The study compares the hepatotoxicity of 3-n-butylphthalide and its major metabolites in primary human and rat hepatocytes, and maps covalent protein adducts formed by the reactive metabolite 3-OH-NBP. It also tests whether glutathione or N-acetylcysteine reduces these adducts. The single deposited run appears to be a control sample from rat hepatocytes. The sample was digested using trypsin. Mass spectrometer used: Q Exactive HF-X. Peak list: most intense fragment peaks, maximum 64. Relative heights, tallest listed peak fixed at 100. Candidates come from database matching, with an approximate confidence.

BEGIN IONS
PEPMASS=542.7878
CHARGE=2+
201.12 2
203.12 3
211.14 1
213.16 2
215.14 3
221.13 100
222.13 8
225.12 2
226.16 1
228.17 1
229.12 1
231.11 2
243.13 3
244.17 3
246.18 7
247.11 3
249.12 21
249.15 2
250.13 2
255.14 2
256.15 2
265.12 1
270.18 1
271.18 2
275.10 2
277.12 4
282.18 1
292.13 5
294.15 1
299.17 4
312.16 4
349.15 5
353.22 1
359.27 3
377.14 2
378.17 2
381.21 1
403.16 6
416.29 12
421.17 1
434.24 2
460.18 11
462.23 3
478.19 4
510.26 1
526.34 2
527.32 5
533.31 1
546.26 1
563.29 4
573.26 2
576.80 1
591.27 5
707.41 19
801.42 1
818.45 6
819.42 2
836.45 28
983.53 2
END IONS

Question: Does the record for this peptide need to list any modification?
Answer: None.

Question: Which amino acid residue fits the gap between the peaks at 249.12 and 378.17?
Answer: Gap: 129.05 | Match: glutamate (E) | Residue mass: 129.04

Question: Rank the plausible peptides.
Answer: TFEYQGLVK (confident, 99%)

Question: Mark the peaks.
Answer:
y2	246.18
y3	359.27
y4	416.29
y6	707.41
y7	836.45
y8	983.53
b2	249.12
b3	378.17
y2-18	228.17
y5-17	527.32
y7-18	818.45
y7-17	819.42
b2-18	231.11
a2	221.13
internal LV	213.16
internal GLV	270.18
internal FE	277.12
internal YQ	292.13
internal YQG	349.15

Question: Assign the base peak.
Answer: For m/z 221.13, the assignment is a2: the first 2 residues (TF), charge 1+, minus CO.

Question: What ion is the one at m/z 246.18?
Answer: The ion at m/z 246.18 is y2, corresponding to the last 2 residues (VK), charge 1+.

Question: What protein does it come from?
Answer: Centromere protein V (Cenpv, D4A9A3), residues 114 to 122.

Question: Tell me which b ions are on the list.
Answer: b2 and b3.